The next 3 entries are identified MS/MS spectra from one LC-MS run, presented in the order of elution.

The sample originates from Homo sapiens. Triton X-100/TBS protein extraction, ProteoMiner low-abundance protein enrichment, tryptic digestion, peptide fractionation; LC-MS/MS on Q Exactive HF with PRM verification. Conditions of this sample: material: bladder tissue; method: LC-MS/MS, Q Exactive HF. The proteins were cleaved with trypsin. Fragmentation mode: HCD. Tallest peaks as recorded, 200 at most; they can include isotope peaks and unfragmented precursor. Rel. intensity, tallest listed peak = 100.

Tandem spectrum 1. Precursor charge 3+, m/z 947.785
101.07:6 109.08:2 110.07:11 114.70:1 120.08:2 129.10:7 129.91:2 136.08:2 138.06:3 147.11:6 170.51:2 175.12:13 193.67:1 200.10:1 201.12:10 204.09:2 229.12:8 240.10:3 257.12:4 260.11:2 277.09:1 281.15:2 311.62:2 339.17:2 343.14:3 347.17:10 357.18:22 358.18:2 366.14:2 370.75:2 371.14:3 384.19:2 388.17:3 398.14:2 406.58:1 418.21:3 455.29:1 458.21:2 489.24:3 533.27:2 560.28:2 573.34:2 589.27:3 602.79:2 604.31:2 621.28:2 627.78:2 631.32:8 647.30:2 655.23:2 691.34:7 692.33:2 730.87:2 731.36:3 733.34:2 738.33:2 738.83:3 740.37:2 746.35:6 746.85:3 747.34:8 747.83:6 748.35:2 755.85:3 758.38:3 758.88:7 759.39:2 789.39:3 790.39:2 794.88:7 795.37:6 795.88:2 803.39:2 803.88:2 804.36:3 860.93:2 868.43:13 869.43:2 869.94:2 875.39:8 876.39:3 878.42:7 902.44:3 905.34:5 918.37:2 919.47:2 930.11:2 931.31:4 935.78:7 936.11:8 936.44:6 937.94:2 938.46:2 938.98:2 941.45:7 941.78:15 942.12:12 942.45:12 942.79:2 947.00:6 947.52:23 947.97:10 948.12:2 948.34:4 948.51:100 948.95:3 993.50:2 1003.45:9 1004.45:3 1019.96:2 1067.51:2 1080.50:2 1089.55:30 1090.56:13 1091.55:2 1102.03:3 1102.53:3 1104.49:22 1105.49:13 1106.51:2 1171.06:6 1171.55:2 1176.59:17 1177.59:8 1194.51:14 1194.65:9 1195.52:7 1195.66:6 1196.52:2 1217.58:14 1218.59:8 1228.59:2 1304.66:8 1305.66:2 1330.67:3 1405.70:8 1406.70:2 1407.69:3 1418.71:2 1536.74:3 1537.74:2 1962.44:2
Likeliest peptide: QQMLHAQTFHSNSLLTQEDAAAAGDR picked at isotope +1
Chance of being right: 0.90
Modifications: none; Formula: C118H186N38O42S; Calculated monoisotopic mass: 2839.3308 Da; Intensity explained: 34%; Cleavages seen: 17 of 25; Taxon: Homo sapiens
Labelled peaks:
* 101.07 = a1
* 110.07 = immonium H
* 120.08 = immonium F
* 175.12 = y1
* 200.10 = internal AQ
* 201.12 = internal SL
* 240.10 = b2-17
* 257.12 = b2
* 260.11 = internal QM
* 347.17 = y3
* 371.14 = b3-17
* 388.17 = b3
* 418.21 = y4
* 489.24 = y5
* 560.28 = y6
* 602.79 = b10-18^2
* 621.28 = b5-17
* 631.32 = y7
* 691.34 = b6-18
* 692.33 = b6-17
* 746.35 = y8
* 747.34 = b13-17^2
* 755.85 = b13^2
* 803.39 = b14-18^2
* 803.88 = b14-17^2
* 875.39 = y9
* 876.39 = y9 13C
* 878.42 = y17^2
* 919.47 = b16^2
* 938.46 = b8
* 941.45 = precursor-18^3
* 941.78 = precursor-17^3
* 942.12 = precursor-17^3 13C
* 942.45 = precursor-17^3 13C2
* 942.79 = precursor-17^3 13C3
* 1003.45 = y10
* 1004.45 = y10 13C
* 1067.51 = b9-18
* 1102.03 = y21^2
* 1102.53 = y21^2 13C
* 1104.49 = y11
* 1105.49 = y11 13C
* 1106.51 = y11 13C2
* 1217.58 = y12
* 1218.59 = y12 13C
* 1330.67 = y13

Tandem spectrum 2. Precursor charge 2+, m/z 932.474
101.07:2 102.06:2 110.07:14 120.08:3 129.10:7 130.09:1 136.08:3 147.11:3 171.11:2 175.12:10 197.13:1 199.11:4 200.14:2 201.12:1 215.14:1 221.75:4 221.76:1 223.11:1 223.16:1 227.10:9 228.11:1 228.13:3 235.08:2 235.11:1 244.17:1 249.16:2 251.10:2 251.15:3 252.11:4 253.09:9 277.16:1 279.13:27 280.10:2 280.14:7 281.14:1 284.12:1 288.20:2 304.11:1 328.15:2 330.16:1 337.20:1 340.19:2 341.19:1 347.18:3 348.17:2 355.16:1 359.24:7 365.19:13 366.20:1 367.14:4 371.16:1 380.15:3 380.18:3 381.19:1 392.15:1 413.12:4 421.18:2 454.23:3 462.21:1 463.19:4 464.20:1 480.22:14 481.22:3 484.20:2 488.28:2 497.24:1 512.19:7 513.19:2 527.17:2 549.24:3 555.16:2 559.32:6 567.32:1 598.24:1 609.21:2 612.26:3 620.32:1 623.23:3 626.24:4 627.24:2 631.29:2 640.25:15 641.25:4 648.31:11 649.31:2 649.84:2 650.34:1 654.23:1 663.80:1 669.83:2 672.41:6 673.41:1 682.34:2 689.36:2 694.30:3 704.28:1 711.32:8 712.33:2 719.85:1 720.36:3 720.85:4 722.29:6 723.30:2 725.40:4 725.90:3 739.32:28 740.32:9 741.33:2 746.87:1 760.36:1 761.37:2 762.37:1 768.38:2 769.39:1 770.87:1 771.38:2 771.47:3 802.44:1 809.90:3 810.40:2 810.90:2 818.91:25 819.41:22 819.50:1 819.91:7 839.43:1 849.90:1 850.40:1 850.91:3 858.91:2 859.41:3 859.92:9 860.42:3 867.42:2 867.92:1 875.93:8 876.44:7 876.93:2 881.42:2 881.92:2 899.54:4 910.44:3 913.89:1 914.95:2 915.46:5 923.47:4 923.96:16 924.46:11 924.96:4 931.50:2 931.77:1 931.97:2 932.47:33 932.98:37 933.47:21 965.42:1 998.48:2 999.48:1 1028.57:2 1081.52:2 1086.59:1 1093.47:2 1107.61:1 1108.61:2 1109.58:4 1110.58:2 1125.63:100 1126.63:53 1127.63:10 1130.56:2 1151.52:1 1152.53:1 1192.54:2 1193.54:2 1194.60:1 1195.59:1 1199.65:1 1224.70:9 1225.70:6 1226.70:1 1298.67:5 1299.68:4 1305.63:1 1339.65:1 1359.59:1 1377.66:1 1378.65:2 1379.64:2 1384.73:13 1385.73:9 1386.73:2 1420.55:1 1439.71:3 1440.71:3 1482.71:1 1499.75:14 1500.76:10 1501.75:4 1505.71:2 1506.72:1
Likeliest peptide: INHDC[Carbamidomethyl]VPEQVIAEAIR
Chance of being right: 0.99
Modifications: carbamidomethylation on C5; Formula: C79H130N24O26S; Calculated monoisotopic mass: 1862.9309 Da; Intensity explained: 74%; Cleavages seen: 15 of 15; Taxon: Homo sapiens
Labelled peaks:
* 101.07 = immonium Q
* 102.06 = immonium E
* 110.07 = immonium H
* 175.12 = y1
* 197.13 = internal VP
* 199.11 = internal PE-28
* 200.14 = a2
* 227.10 = internal PE
* 228.11 = internal PE 13C
* 228.13 = b2
* 252.11 = internal NH
* 253.09 = internal HD
* 288.20 = y2
* 337.20 = a3
* 347.18 = b3-18
* 348.17 = b3-17
* 355.16 = internal PEQ
* 359.24 = y3
* 365.19 = b3
* 366.20 = b3 13C
* 367.14 = internal NHD
* 413.12 = internal HDC[Carbamidomethyl]
* 454.23 = internal VPEQ
* 462.21 = b4-18
* 463.19 = b4-17
* 464.20 = b4-17 13C
* 480.22 = b4
* 481.22 = b4 13C
* 488.28 = y4
* 512.19 = internal HDC[Carbamidomethyl]V
* 513.19 = internal HDC[Carbamidomethyl]V 13C
* 527.17 = internal NHDC[Carbamidomethyl]
* 559.32 = y5
* 567.32 = internal PEQVI
* 612.26 = a5
* 623.23 = b5-17
* 640.25 = b5
* 641.25 = b5 13C
* 672.41 = y6
* 673.41 = y6 13C
* 711.32 = a6
* 712.33 = a6 13C
* 722.29 = b6-17
* 723.30 = b6-17 13C
* 739.32 = b6
* 740.32 = b6 13C
* 741.33 = b6 13C2
* 771.47 = y7
* 809.90 = y14-18^2
* 810.40 = y14-18^2 13C
* 810.90 = y14-18^2 13C2
* 818.91 = y14^2
* 819.41 = y14^2 13C
* 819.91 = y14^2 13C2
* 867.42 = y15-17^2
* 867.92 = y15-17^2 13C
* 875.93 = y15^2
* 876.44 = y15^2 13C
* 876.93 = y15^2 13C2
* 899.54 = y8
* 923.47 = precursor-18^2
* 923.96 = precursor-17^2
* 924.46 = precursor-17^2 13C
* 924.96 = precursor-17^2 13C2
* 932.47 = precursor^2
* 932.98 = precursor^2 13C
* 933.47 = precursor^2 13C2
* 965.42 = b8
* 1028.57 = y9
* 1093.47 = b9
* 1107.61 = y10-18
* 1108.61 = y10-17
* 1125.63 = y10
* 1126.63 = y10 13C
* 1127.63 = y10 13C2
* 1192.54 = b10
* 1193.54 = b10 13C
* 1224.70 = y11
* 1225.70 = y11 13C
* 1226.70 = y11 13C2
* 1305.63 = b11
* 1384.73 = y12
* 1385.73 = y12 13C
* 1386.73 = y12 13C2
* 1482.71 = y13-17
* 1499.75 = y13
* 1500.76 = y13 13C
* 1501.75 = y13 13C2
* 1505.71 = b13
* 1506.72 = b13 13C

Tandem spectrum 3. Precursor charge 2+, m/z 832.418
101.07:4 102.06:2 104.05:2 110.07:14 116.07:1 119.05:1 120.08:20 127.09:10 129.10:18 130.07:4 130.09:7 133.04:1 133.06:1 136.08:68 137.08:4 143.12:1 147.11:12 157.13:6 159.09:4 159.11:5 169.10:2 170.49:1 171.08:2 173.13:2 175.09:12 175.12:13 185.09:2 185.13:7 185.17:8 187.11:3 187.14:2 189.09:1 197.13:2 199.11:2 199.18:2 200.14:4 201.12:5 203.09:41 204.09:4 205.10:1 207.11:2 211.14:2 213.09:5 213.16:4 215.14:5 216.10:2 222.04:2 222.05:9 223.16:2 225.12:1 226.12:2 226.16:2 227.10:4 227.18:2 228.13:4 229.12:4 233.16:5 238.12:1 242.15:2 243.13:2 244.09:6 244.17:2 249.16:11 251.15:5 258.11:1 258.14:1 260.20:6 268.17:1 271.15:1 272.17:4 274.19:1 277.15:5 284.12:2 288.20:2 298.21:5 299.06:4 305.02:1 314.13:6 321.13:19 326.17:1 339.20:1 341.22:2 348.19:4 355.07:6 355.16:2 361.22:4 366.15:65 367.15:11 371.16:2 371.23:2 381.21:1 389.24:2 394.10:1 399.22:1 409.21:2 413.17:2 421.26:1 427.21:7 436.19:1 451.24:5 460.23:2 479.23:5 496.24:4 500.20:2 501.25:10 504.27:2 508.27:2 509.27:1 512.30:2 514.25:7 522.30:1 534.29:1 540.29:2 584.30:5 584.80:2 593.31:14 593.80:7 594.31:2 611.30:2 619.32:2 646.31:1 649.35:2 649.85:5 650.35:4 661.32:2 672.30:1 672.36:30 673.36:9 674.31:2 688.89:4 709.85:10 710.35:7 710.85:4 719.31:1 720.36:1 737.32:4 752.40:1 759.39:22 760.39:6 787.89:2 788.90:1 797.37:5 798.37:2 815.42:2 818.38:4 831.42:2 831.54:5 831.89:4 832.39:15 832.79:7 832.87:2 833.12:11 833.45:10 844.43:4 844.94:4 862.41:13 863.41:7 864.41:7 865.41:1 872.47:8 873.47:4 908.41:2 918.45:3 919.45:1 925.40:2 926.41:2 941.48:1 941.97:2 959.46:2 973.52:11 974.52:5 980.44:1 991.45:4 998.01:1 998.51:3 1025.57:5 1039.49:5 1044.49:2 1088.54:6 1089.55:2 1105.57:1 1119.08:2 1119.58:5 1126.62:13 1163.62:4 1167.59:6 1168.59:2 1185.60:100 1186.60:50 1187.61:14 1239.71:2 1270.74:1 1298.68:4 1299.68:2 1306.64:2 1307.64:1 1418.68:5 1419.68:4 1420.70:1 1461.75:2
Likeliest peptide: AMYLPDTLSPADQ[Deamidated]LK
Chance of being right: 0.99
Modifications: deamidation on Q13; Formula: C74H118N16O25S; Calculated monoisotopic mass: 1662.8175 Da; Intensity explained: 56%; Cleavages seen: 12 of 14; Taxon: Homo sapiens
Labelled peaks:
* 104.05 = immonium M
* 129.10 = y1-18
* 130.09 = y1-17
* 136.08 = immonium Y
* 137.08 = immonium Y 13C
* 147.11 = y1
* 169.10 = internal PA
* 173.13 = internal LS-28
* 175.09 = a2
* 185.09 = internal SP
* 187.14 = internal TL-28
* 197.13 = internal TL-18
* 201.12 = internal LS
* 203.09 = b2
* 204.09 = b2 13C
* 211.14 = internal LP
* 213.09 = internal PD
* 215.14 = internal TL
* 243.13 = internal Q[Deamidated]L
* 249.16 = internal YL-28
* 260.20 = y2
* 277.15 = internal YL
* 284.12 = internal PAD
* 314.13 = internal PDT
* 326.17 = internal LPD
* 366.15 = b3
* 367.15 = b3 13C
* 371.16 = internal SPAD
* 371.23 = y3-18
* 389.24 = y3
* 413.17 = internal PADQ[Deamidated]
* 451.24 = a4
* 479.23 = b4
* 504.27 = y4
* 514.25 = internal PDTLS
* 584.30 = y11-18^2
* 584.80 = y11-18^2 13C
* 593.31 = y11^2
* 593.80 = y11^2 13C
* 594.31 = y11^2 13C2
* 611.30 = internal PDTLSP
* 649.85 = y12^2
* 650.35 = y12^2 13C
* 672.36 = y6
* 673.36 = y6 13C
* 759.39 = y7
* 760.39 = y7 13C
* 787.89 = y14-18^2
* 872.47 = y8
* 873.47 = y8 13C
* 973.52 = y9
* 974.52 = y9 13C
* 1088.54 = y10
* 1089.55 = y10 13C
* 1167.59 = y11-18
* 1168.59 = y11-18 13C
* 1185.60 = y11
* 1186.60 = y11 13C
* 1187.61 = y11 13C2
* 1298.68 = y12
* 1299.68 = y12 13C
* 1461.75 = y13